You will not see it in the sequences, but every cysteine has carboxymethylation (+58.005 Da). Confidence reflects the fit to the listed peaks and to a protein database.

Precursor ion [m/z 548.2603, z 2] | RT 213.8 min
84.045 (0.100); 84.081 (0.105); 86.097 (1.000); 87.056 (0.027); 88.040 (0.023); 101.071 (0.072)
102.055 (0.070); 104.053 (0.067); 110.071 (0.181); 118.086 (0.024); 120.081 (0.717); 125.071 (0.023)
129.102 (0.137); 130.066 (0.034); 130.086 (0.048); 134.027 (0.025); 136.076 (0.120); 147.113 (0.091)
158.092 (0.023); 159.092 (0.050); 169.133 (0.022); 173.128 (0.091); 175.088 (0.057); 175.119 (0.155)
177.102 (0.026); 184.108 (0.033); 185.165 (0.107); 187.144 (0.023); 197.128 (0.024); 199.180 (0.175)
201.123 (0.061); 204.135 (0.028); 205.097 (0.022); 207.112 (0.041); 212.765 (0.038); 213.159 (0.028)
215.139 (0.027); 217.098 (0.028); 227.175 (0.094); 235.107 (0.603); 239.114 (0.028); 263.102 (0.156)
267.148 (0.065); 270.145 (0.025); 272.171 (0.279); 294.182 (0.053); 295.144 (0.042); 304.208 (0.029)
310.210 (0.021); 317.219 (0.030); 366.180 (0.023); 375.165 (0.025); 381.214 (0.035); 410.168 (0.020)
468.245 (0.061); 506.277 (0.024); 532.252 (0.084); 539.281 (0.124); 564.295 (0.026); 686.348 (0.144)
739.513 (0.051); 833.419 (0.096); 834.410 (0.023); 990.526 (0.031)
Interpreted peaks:
147.113,y1 +K
294.182,y2 +F
381.214,y3 +S
468.245,y4 +S
539.281,y5 +A
270.145,y5++
686.348,y6 +F
833.419,y7 +F
263.102,b2 +DF
410.168,b3 +F
129.102,y1-H2O
130.086,y1-NH3
88.040,a1
235.107,a2
366.180,internal FFA
84.081,imm(K-NH3)
120.081,imm(F)
Best candidate: DFFFASSFK
Chance of being right: 99%
Competing matches: nothing close
Calculated mass: 1094.5073 Da
Error: -1.1 ppm
Share of listed intensity explained: 40%
Neutral mass: 1094.506 Da

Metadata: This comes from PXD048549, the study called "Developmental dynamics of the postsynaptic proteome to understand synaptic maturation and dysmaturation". Species in the dataset: Callithrix jacchus and Mus musculus. The proteins were cleaved with trypsin. The peptide ions were fragmented by HCD; the mass spectrometer was Q Exactive HF-X.